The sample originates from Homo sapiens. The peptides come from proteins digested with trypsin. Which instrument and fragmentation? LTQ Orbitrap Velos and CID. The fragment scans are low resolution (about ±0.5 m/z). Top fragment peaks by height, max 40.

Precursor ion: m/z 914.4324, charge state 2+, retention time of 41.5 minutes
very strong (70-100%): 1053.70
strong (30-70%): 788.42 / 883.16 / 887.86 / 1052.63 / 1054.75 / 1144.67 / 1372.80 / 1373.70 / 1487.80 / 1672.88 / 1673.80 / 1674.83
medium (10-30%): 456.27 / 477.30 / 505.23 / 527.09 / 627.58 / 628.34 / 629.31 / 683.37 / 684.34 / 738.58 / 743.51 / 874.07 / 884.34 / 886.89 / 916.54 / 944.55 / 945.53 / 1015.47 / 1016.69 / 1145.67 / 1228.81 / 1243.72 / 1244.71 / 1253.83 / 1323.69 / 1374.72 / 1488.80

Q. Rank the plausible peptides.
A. GRQYPWGVAEVENGEH (90%)

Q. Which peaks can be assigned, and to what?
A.
m/z 456.27: y4
m/z 477.30: a4
m/z 505.23: b4
m/z 684.34: y6
m/z 788.42: b6
m/z 916.54: a8
m/z 944.55: b8
m/z 1015.47: b9
m/z 1144.67: b10
m/z 1145.67: b10 iso1
m/z 1243.72: b11
m/z 1244.71: b11 iso1
m/z 1323.69: y12
m/z 1372.80: b12
m/z 1373.70: b12 iso1
m/z 1672.88: b15

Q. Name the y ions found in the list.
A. y4, y6 and y12.

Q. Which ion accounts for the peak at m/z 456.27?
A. It is y4 at m/z 456.27: the last 4 residues (NGEH), charge 1+.

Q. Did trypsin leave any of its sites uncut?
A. Yes; the enzyme missed 1, after R2.